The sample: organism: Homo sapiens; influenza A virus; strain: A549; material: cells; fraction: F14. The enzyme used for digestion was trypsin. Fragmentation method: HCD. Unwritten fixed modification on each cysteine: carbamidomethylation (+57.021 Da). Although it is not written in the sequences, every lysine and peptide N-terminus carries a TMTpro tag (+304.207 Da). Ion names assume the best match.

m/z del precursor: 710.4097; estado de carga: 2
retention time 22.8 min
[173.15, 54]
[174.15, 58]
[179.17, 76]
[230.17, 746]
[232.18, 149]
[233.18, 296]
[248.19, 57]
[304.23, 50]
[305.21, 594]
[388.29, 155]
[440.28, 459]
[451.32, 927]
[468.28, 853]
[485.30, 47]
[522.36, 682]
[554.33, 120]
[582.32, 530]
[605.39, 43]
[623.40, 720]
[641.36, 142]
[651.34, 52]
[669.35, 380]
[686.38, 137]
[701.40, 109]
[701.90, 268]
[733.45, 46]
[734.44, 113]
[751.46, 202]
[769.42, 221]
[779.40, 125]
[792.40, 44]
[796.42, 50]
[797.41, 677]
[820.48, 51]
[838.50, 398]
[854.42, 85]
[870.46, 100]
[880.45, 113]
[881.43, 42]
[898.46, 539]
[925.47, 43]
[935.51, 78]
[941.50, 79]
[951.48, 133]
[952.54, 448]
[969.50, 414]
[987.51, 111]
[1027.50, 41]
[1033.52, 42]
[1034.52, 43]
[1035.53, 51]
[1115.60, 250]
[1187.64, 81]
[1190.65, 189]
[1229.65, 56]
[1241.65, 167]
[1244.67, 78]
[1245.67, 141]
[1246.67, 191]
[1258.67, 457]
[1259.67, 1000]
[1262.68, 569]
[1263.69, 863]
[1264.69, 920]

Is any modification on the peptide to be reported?
None.

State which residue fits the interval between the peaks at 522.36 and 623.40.
The interval measures 101.04 and matches threonine (T), residue mass 101.05.

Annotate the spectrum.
[(451.32, "y1 +K"), (522.36, "y2 +A"), (623.40, "y3 +T"), (751.46, "y4 +Q"), (838.50, "y5 +S"), (952.54, "y6 +N"), (468.28, "b1 +Y"), (582.32, "b2 +N"), (669.35, "b3 +S"), (797.41, "b4 +Q"), (898.46, "b5 +T"), (969.50, "b6 +A"), (605.39, "y3-H2O"), (733.45, "y4-H2O"), (734.44, "y4-NH3"), (820.48, "y5-H2O"), (935.51, "y6-NH3"), (651.34, "b3-H2O"), (779.40, "b4-H2O"), (880.45, "b5-H2O"), (881.43, "b5-NH3"), (951.48, "b6-H2O"), (440.28, "a1"), (554.33, "a2"), (641.36, "a3"), (769.42, "a4"), (870.46, "a5"), (941.50, "a6"), (701.40, "parent-H2O(2+)"), (701.90, "parent-NH3(2+)"), (305.21, "whole tag")]

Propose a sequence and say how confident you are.
YNSQTAK 99%

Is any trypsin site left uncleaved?
Zero missed sites.

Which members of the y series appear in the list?
y1, y2, y3, y4, y5 and y6.

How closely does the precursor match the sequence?
We calculate m/z 710.4080, so the error is +2.4 ppm.

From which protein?
Double-stranded RNA-specific adenosine deaminase (ADAR, P55265, Homo sapiens), residues 930 to 936.